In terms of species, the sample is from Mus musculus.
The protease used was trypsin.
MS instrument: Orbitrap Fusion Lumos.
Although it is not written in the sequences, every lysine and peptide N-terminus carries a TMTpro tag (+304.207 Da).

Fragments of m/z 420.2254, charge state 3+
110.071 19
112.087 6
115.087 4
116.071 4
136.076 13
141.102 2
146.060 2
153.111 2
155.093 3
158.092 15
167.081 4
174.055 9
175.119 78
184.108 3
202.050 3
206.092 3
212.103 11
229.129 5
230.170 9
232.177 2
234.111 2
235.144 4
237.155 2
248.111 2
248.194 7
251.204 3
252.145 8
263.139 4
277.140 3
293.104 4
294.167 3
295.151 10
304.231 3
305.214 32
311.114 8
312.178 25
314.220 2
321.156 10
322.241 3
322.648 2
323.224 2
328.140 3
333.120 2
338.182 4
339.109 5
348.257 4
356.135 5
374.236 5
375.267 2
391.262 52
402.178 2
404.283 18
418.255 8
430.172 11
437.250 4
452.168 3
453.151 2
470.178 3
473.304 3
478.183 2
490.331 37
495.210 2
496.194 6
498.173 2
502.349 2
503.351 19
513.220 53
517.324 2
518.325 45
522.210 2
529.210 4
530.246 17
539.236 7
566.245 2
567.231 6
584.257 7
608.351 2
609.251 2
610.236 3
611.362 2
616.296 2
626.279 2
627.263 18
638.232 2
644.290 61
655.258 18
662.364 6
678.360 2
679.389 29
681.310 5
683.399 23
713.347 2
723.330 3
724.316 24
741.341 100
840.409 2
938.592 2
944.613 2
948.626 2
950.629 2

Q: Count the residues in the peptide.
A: 7 residues in total.

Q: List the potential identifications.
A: NVPNW(diox)HR
Match confidence: 90%
Alternative assignments: none in contention

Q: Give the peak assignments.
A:
  110.071 imm(H)
  112.087 imm(R-NH3)
  158.092 y1-NH3
  175.119 y1
  184.108 PN-CO internal
  212.103 PN internal
  294.167 y2-H2O
  295.151 y2-NH3
  305.214 cleaved tag
  312.178 y2
  322.648 y4^2
  328.140 W(diox)H-CO internal
  333.120 NW(diox) internal
  356.135 W(diox)H internal
  391.262 a1
  430.172 PNW(diox) internal
  470.178 NW(diox)H internal
  490.331 a2
  513.220 y3-NH3
  518.325 b2
  530.246 y3
  567.231 PNW(diox)H internal
  626.279 y4-H2O
  627.263 y4-NH3
  644.290 y4
  724.316 y5-NH3
  741.341 y5
  840.409 y6

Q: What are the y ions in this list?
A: y1, y2, y3, y4, y5 and y6.

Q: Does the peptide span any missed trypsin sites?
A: The peptide contains none.

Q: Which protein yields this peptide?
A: GTP-binding nuclear protein Ran (Ran, P62827), residues 100 to 106 (not unique: other genes encoding it, 1).